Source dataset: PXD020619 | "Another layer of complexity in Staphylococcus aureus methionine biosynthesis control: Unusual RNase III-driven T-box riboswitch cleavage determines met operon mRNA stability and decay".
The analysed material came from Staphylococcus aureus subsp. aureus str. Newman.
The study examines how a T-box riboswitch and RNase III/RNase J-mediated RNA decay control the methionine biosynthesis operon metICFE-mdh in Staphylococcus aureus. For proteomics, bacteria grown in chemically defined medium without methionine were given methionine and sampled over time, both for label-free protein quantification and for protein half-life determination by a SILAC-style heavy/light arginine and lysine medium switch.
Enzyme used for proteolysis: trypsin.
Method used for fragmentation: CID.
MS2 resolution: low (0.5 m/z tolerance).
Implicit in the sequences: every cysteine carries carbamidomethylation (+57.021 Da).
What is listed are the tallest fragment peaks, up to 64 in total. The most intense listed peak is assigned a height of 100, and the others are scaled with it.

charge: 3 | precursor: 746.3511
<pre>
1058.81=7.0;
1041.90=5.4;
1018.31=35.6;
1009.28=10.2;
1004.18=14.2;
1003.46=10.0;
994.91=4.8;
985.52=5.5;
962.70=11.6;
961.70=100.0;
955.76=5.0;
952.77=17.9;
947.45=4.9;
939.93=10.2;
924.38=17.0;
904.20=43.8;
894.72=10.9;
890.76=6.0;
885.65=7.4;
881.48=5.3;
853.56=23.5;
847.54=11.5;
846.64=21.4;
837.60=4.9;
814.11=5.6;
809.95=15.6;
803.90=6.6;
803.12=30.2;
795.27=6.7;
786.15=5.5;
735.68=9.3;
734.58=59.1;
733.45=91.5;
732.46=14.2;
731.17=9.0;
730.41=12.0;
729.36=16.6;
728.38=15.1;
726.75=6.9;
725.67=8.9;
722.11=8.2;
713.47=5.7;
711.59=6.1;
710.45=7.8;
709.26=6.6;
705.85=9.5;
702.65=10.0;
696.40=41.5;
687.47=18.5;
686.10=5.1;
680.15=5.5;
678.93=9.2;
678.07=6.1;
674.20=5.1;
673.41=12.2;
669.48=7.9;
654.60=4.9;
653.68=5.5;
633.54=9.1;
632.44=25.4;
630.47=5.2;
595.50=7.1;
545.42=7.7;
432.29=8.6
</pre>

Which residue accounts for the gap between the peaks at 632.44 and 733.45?
The separation is 101.01, consistent with threonine (T) at residue mass 101.05.

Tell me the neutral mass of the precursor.
Applying (m/z − 1.00728) × 3 yields 2236.031 Da.

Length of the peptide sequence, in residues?
Residues: 19.

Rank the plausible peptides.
{"SDIDTTYK[Label:13C(6)15N(2)]DDNDITSIYNK[Label:13C(6)15N(2)]": "99%"}

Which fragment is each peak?
m/z 432.29: y3
m/z 545.42: y4
m/z 632.44: y5
m/z 633.54: y5 isotope
m/z 653.68: y11^2
m/z 687.47: b12-18^2
m/z 696.40: b12^2
m/z 733.45: y6
m/z 803.12: y13^2
m/z 846.64: y7
m/z 847.54: y7 isotope
m/z 853.56: y14^2
m/z 894.72: b16-18^2
m/z 904.20: y15^2
m/z 961.70: y8 or y16^2
m/z 1009.28: y17-18^2
m/z 1018.31: y17^2

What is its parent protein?
Phage cI-like repressor (NWMN_1921, A0A0H3KDZ7), residues 65 to 83.

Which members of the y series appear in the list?
y3, y4, y5, y6, y7, y11, y13, y14, y15 and y17.

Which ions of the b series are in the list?
b12.